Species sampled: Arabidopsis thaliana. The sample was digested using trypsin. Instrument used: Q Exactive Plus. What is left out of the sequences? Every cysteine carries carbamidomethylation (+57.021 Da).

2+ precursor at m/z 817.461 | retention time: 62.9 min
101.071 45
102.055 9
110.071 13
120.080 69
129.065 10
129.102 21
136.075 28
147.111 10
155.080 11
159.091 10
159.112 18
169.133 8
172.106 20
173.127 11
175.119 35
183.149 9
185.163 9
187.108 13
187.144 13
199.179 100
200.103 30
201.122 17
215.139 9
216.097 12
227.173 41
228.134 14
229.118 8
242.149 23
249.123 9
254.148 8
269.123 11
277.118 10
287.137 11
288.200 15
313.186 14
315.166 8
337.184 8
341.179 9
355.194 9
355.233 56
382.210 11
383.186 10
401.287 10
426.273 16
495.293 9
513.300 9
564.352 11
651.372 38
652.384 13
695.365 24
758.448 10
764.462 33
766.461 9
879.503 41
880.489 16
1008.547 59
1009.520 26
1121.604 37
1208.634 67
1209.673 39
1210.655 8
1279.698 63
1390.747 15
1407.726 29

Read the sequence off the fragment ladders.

The neutral mass calculated from the precursor m/z 817.461 and charge 2+ is 1632.907 Da.

Start at 19.018 (water plus a proton) and follow the y series from the C-terminus:
y1 175.119: +156.101 = R
y2 288.200: +113.081 = L/I
y3 401.287: +113.087 = L/I
y4 564.352: +163.065 = Y
y5 651.372: +87.020 = S
y6 764.462: +113.090 = L/I
y7 879.503: +115.041 = D
y8 1008.547: +129.044 = E
y? 1279.698: +271.151 = an unresolved gap
Subtract the last y ion from the whole peptide (MH+): 354.22 = an unresolved gap

The b ions, taken from the N-terminus, build up from a proton (1.007):
b2 227.173: +226.166 = tentatively L/I + L/I
b3 355.233: +128.060 = Q
b4 426.273: +71.040 = A
b5 513.300: +87.027 = S

The complement of y 1008.547 lies 113.08 from b 513.300: L/I

Result: [226.166]QASLEDLSYLLR, incomplete where a mass is shown. I and L are not distinguished.

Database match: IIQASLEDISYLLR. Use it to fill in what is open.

II accounts for the 226.166 gap (calc. 226.168).
The peptide's calculated mass is 1632.909 Da.

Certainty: firm, 99%
Annotation:
175.119: y1
288.200: y2
401.287: y3
564.352: y4
651.372: y5
764.462: y6
879.503: y7
1008.547: y8
1121.604: y9
1208.634: y10
1279.698: y11
1407.726: y12
227.173: b2
355.233: b3
426.273: b4
513.300: b5
1390.747: y12-NH3
695.365: y12-H2O++
495.293: b5-H2O
199.179: a2
172.106: int QA-CO
173.127: int SL-CO
200.103: int QA
201.122: int SL
229.118: int DI
242.149: int IQ
313.186: int IQA
101.071: Imm-Q
102.055: Imm-E
136.075: Imm-Y